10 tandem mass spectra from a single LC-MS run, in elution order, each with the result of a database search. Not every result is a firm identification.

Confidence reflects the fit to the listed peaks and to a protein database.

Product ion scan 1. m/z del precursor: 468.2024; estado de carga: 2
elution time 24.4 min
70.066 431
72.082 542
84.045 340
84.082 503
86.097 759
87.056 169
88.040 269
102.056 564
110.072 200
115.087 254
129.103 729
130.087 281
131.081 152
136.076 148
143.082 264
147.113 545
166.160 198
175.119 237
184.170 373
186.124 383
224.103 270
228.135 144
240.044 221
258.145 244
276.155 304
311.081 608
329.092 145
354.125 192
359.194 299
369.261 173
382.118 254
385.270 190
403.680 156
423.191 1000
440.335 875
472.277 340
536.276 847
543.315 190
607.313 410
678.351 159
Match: no peptide assigned

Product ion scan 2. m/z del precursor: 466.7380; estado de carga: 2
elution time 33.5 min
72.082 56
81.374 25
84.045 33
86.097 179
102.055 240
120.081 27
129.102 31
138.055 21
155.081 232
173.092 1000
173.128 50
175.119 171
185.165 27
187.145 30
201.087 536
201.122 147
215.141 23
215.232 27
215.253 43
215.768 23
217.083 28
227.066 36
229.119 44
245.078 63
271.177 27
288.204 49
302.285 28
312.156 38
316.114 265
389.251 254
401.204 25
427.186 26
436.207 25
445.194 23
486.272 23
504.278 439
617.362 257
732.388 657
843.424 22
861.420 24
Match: AEDIDTIR
Probability: 99%
Other candidates: none
Theoretical neutral mass: 931.4611 Da
Cleavages seen: 6 of 7
Annotated peaks:
175.119,y(1)
288.204,y(2)
389.251,y(3)
504.278,y(4)
617.362,y(5)
732.388,y(6)
201.087,b(2)
316.114,b(3)
271.177,y(2)-NH3
486.272,y(4)-H2O
843.424,y(7)-H2O
173.092,a(2)
187.145,int TI-CO
201.122,int DI-CO
215.141,int TI
217.083,int DT
227.066,int ED-H2O
229.119,int DI
245.078,int ED
445.194,int DIDT
84.045,immonium E-H2O
86.097,immonium L/I
102.055,immonium E

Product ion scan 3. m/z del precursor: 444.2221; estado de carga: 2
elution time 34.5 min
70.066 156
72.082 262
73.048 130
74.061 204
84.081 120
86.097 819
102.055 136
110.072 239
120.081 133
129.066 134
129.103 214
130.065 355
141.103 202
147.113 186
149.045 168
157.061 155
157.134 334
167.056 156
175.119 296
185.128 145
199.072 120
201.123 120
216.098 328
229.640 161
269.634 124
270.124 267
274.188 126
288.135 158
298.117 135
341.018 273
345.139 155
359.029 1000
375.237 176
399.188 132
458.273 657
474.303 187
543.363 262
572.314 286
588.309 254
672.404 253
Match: EWNPSVR
Probability: 65%
Other candidates: other [35%]
Annotated peaks:
175.119,y(1)
274.188,y(2)
458.273,y(4)
229.640,y(4)++
572.314,y(5)
298.117,b(2)-H2O
102.055,a(1)
288.135,a(2)
70.066,immonium P
72.082,immonium V

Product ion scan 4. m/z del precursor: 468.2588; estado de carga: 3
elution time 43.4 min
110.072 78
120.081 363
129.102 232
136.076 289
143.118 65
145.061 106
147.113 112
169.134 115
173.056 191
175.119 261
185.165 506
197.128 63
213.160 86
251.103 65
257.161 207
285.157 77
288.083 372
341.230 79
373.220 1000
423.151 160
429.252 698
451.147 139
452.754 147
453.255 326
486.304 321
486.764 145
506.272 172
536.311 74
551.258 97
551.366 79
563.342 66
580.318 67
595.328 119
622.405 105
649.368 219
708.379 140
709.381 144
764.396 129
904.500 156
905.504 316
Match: RLAPIAM[+15.9949]QPFSR
Probability: 75%
Other candidates: other [25%]
Annotated peaks:
175.119,y(1)
506.272,y(4)
341.230,b(3)
551.366,b(5)
622.405,b(6)
120.081,immonium F

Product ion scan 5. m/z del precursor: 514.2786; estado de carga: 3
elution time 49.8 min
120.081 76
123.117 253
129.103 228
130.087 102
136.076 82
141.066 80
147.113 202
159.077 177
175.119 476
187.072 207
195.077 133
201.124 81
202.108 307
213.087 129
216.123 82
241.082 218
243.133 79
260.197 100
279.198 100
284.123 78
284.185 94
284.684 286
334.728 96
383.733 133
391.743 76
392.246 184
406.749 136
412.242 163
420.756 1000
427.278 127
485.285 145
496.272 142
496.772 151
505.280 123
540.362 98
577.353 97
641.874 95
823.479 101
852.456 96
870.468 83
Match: EEEEGEIRPLVLK
Probability: 90%
Other candidates: none
Theoretical neutral mass: 1539.8144 Da
Cleavages seen: 4 of 12
Annotated peaks:
147.113,y(1)
260.197,y(2)
577.353,y(10)++
641.874,y(11)++
129.103,y(1)-H2O
130.087,y(1)-NH3
241.082,b(2)-H2O

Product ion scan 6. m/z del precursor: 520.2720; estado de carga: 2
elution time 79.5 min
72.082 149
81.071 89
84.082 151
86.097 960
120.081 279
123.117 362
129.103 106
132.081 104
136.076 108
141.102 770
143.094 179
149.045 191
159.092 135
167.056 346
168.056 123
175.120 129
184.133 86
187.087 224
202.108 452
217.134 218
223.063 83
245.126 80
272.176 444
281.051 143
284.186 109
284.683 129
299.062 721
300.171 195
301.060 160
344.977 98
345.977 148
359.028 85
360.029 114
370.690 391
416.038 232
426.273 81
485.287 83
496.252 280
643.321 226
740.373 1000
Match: LWPFSSFR
Probability: 75%
Other candidates: other [25%]
Annotated peaks:
175.120,y(1)
496.252,y(4)
643.321,y(5)
740.373,y(6)
370.690,y(6)++
300.171,b(2)
272.176,a(2)
86.097,immonium L/I
120.081,immonium F
159.092,immonium W

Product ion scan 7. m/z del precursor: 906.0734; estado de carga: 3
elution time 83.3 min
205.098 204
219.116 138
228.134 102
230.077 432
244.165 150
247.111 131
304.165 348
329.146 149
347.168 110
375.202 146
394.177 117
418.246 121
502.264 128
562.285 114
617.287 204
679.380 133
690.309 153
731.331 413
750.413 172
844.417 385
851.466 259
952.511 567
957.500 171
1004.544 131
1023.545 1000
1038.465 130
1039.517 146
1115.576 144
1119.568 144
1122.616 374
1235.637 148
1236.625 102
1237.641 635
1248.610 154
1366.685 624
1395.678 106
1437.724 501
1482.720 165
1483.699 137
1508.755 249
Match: unidentified
Several fragments fit a peptide of similar m/z: FGVAAEDVATTAYEIVR, 2+, precursor 906.46. Ions: b(2) 205.098, b(3) 304.165, b(4) 375.202, y(5) 679.380, b(7) 690.309, y(6) 750.413, y(7) 851.466, y(8) 952.511, y(9) 1023.545, y(10) 1122.616, y(11) 1237.641, y(12) 1366.685, y(13) 1437.724, y(14) 1508.755

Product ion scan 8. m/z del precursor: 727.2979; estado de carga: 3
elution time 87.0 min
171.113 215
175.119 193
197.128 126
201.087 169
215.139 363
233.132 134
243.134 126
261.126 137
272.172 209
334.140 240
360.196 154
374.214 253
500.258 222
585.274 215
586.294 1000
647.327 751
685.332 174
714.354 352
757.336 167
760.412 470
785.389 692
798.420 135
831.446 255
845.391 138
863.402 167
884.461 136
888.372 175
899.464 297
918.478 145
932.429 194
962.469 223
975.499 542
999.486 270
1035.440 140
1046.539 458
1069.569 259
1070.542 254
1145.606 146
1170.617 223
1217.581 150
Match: unassigned
Several fragments fit a peptide of similar m/z: EIAEAGADMFVAGSAIFNNPR, 3+, precursor 727.35. Ions: y(1) 175.119, b(2) 243.134, y(2) 272.172, y(4) 500.258, y(5) 647.327, b(8) 757.336, y(6) 760.412, y(7) 831.446, b(9) 888.372, y(8) 918.478, y(9) 975.499, b(10) 1035.440, y(10) 1046.539, y(11) 1145.606

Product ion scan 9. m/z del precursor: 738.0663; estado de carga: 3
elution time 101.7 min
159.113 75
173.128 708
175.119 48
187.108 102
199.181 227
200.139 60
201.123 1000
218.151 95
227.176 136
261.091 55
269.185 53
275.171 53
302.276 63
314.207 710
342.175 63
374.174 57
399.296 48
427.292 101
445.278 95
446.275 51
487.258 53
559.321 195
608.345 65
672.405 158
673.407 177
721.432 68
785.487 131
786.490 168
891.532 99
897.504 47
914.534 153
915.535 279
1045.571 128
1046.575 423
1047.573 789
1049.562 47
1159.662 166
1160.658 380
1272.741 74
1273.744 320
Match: SVVSVSQFSTEGLGLLYAVAGK
Probability: 85%
Other candidates: other [15%]
Theoretical neutral mass: 2211.1787 Da
Cleavages seen: 6 of 21
Annotated peaks:
275.171,y(3)
445.278,y(5)
608.345,y(6)
721.432,y(7)
891.532,y(9)
446.275,y(9)++
187.108,b(2)
159.113,a(2)

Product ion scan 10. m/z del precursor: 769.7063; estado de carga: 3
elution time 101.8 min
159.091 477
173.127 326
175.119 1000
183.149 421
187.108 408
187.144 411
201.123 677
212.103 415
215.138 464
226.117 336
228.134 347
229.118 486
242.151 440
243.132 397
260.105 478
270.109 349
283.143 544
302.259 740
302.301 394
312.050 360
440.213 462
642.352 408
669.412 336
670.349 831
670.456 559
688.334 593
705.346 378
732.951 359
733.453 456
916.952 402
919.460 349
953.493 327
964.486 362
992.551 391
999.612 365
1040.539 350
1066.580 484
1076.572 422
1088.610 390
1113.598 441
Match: not identified

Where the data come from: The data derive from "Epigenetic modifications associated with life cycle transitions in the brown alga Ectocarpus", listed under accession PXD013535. Sample source (organism): Ectocarpus siliculosus. Recorded for this sample: strain: Ec32; material: histones from isolated nuclei; extract: acid-extracted histones, SDS-PAGE gel band, protease digest. The protease used was trypsin. Spectra were recorded on Q Exactive HF-X using HCD fragmentation.